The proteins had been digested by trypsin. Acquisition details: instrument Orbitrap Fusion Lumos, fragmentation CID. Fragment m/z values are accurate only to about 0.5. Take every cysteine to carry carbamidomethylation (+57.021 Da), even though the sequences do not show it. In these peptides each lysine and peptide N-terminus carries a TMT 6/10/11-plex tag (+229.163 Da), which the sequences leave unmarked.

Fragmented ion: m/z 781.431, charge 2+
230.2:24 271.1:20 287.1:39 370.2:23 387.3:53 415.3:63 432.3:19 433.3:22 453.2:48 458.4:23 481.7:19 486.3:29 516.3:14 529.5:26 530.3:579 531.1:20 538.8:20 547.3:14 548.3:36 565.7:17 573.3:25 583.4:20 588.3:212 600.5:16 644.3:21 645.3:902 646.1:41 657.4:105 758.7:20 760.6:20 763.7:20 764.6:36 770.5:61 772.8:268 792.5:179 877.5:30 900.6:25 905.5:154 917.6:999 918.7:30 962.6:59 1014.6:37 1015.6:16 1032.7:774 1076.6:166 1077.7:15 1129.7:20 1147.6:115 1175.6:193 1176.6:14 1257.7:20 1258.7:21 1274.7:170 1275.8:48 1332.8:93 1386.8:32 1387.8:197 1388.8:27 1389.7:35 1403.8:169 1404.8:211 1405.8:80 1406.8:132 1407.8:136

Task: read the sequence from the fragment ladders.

The precursor's neutral mass is 1560.847 Da, given m/z 781.431 and charge 2+.

y ions read from the C-terminal end; the starting point is water plus a proton (19.018):
y(n) 486.3: +467.3 = an unresolved gap
y(n) 600.5: +114.2 = N
y(n) 657.4: +56.9 = G
y(n) 770.5: +113.1 = L/I
y(n) 917.6: +147.1 = F
y(n) 1032.7: +115.1 = D
y(n) 1147.6: +114.9 = D
Last y -> MH+ (whole peptide): 414.3 = possibly A + N, or G + Q, after taking off the terminal +229.16 (order not shown)

b-ion ladder, read starting at the N-terminus, from a single proton (1.007):
b1 287.1: +286.1 = G with the terminal +229.16
b2 415.3: +128.2 = Q
b3 530.3: +115.0 = D
b4 645.3: +115.0 = D
b5 792.5: +147.2 = F
b6 905.5: +113.0 = L/I
b7 962.6: +57.1 = G
b8 1076.6: +114.0 = N
b9 1175.6: +99.0 = V
b10 1274.7: +99.1 = V
b11 1387.8: +113.1 = L/I
Last b ion to MH+ minus water: 156.0 = R

The matched peptide reads GQDDFLGNVVLR and has a calculated mass of 1560.846 Da. The masses do not tell L from I, so that choice is not read from the ladders.

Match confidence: 99%
Annotation:
486.3,y4
600.5,y5
657.4,y6
770.5,y7
917.6,y8
1032.7,y9
1147.6,y10
287.1,b1
415.3,b2
530.3,b3
645.3,b4
792.5,b5
905.5,b6
962.6,b7
1076.6,b8
1175.6,b9
1274.7,b10
1387.8,b11
271.1,y2-NH3
370.2,y3-NH3
583.4,y5-NH3
900.6,y8-NH3
1014.6,y9-H2O
1129.7,y10-H2O
1258.7,y11-NH3
764.6,a5
877.5,a6
772.8,prec-H2O++
918.7,y8 isotope
1077.7,b8 isotope
1176.6,b9 isotope
1388.8,b11 isotope